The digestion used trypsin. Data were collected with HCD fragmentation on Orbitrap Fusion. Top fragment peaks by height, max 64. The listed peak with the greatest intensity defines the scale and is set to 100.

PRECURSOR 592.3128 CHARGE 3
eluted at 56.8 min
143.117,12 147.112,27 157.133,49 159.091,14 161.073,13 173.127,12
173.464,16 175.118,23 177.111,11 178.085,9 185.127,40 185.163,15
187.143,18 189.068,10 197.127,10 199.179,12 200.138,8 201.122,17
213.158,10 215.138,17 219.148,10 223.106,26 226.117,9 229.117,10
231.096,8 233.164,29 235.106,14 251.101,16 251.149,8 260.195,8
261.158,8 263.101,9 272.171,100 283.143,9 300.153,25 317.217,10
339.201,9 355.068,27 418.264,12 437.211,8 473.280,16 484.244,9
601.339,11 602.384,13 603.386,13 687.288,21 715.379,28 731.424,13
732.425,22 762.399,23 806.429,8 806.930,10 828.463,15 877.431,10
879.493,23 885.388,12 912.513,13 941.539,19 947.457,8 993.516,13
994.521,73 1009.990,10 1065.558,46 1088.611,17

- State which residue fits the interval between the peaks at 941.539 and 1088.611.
  The peaks are 147.072 apart, matching phenylalanine (F) with residue mass 147.068.

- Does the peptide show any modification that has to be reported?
  No, there is none to report.

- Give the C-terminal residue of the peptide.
  Arginine (R).

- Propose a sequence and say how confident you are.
  1. YSADIHFLINQANLR | 0.99

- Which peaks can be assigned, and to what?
  715.379  y6
223.106  a2
175.118  y1
941.539  y8
1088.611  y9
473.280  y4
251.101  b2
828.463  y7
601.339  y5
806.930  y14^2+ 13C
947.457  b8
806.429  y14^2+

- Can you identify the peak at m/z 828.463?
  m/z 828.463 is identified as y7, representing the last 7 residues (INQANLR), charge 1+.

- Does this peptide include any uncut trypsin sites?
  There are none.

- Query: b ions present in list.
  b2 and b8.